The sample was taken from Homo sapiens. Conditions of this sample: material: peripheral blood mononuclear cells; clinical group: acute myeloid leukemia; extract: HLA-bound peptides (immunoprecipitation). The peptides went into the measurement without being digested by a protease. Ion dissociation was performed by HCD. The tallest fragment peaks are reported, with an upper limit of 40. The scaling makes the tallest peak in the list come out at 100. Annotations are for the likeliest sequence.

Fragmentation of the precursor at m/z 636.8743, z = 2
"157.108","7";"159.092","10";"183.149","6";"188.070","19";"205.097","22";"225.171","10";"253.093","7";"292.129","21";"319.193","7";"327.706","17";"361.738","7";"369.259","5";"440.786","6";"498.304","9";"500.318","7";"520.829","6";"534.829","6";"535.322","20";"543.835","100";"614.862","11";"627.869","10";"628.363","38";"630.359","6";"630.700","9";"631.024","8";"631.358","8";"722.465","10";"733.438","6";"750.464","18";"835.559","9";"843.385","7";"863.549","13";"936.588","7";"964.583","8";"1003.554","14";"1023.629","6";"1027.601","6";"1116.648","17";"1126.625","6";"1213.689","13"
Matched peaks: imm W at 159.092; y1 at 205.097; y2 at 292.129; b5-NH3^2+ at 319.193; b5^2+ at 327.706; b3 at 369.259; b7^2+ at 440.786; b4 at 498.304; b9^2+ at 534.829; p-H2O^2+ at 627.869; p-NH3^2+ at 628.363; b6-NH3 at 750.464; b7-NH3 at 863.549; b8-NH3 at 964.583; y8 at 1003.554; y9 at 1116.648
Peptide: RLVERILTSW
Certainty: very high, 99%
Lower-ranked matches: none
Formula: C58H97N17O15
Calculated mass: 1271.7350 Da
Matched intensity: 42%
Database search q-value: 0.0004
Protein match: Serine/threonine-protein phosphatase 6 regulatory subunit 1 (PPP6R1, Q9UPN7)
Protein positions: 438-447
Observed mass: 1271.734 Da
Stretches of unproven order: none